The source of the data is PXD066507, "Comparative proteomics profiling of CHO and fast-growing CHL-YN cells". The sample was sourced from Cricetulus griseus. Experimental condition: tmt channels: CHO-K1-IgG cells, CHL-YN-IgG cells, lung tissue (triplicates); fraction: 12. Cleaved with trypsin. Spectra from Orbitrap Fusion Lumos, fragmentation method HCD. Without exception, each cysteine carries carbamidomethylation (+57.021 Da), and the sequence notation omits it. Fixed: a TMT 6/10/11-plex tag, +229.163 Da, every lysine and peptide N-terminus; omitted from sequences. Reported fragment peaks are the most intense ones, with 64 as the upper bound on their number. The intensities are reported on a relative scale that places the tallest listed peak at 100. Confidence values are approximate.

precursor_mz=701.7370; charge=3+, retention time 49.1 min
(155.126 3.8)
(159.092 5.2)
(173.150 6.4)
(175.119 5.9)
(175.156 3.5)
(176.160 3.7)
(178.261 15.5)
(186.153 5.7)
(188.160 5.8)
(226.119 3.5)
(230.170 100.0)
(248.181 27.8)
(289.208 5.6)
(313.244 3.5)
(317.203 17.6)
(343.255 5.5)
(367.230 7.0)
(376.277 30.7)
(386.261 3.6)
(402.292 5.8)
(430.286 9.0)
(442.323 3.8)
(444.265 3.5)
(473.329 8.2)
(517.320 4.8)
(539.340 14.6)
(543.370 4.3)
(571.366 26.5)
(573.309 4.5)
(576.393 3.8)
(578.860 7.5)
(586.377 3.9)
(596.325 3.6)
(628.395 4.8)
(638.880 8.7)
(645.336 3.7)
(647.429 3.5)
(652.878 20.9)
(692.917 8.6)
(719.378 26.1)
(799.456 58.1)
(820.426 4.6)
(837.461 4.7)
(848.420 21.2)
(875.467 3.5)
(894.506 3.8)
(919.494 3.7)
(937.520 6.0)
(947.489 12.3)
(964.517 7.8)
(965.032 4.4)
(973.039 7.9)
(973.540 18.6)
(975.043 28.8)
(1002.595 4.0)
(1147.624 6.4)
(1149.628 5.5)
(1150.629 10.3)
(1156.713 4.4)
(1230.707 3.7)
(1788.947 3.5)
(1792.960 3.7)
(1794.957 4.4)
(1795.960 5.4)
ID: SISSDEVKPYYK
Certainty: 99%
Mass error: +1.1 ppm
Share of listed intensity explained: 54%
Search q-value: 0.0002
Neutral mass: 2102.189 Da
Fragment annotation: 230.170 -> whole tag; 799.456 -> y4; 376.277 -> y1; 719.378 -> b5; 848.420 -> b6; 652.878 -> b8(2+); 317.203 -> b1; 539.340 -> y2; 947.489 -> b7; 430.286 -> b2; 692.917 -> y7(2+); 578.860 -> y5(2+); 402.292 -> a2; 289.208 -> a1; 628.395 -> y6(2+); 517.320 -> b3; 837.461 -> y10(2+); 820.426 -> a6; 1156.713 -> y5; 586.377 -> internal-EVK; 919.494 -> a7